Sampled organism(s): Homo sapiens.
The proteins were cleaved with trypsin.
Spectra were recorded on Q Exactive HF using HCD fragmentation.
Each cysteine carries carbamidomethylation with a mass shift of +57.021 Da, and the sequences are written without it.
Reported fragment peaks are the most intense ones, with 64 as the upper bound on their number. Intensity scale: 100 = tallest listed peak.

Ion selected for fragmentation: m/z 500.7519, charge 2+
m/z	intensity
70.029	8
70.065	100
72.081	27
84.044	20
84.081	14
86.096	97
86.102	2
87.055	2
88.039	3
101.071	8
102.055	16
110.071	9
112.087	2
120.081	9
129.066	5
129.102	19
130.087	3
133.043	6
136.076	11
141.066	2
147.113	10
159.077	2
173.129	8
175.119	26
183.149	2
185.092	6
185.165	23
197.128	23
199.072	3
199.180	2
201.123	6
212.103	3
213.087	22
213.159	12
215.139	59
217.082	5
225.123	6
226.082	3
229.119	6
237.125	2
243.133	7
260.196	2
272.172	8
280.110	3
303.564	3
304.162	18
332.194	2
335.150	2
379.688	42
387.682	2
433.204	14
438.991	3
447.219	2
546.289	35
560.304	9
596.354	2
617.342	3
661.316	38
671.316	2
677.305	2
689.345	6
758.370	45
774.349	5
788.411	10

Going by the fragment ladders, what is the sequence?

Precursor m/z 500.7519 at 2+ works out to 999.489 Da neutral mass.

y series, C-terminal residue first, counted from water plus a proton (19.018):
y1 175.119: +156.101 = R
y2 304.162: +129.043 = E
y3 433.204: +129.042 = E
y4 546.289: +113.085 = L/I
y5 661.316: +115.027 = perhaps D
y6 758.370: +97.054 = P
How far from the last y ion to MH+? 242.13 = possibly E + L/I, or K + N

Putting the steps together: [242.13]P[115.027]LEER. This is not a full sequence. Leu and Ile weigh the same, so both are written L.

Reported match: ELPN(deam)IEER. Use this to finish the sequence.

EL weighs 242.127, for the gap of 242.13.
N(deam) weighs 115.027, for the gap of 115.027.
Whole peptide: calculated 999.487 Da, measured 999.489.

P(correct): 99%
Peak assignments:
70.07,P immonium
84.04,E-H2O immonium
86.10,L/I immonium
102.06,a1
112.09,R-NH3 immonium
175.12,y1
185.09,int(PN(deam)-CO)
201.12,int(N(deam)I-CO)
213.09,int(PN(deam))
215.14,a2
225.12,b2-H2O
229.12,int(N(deam)I)
243.13,b2
304.16,y2
379.69,y6²⁺
433.20,y3
546.29,y4
661.32,y5
758.37,y6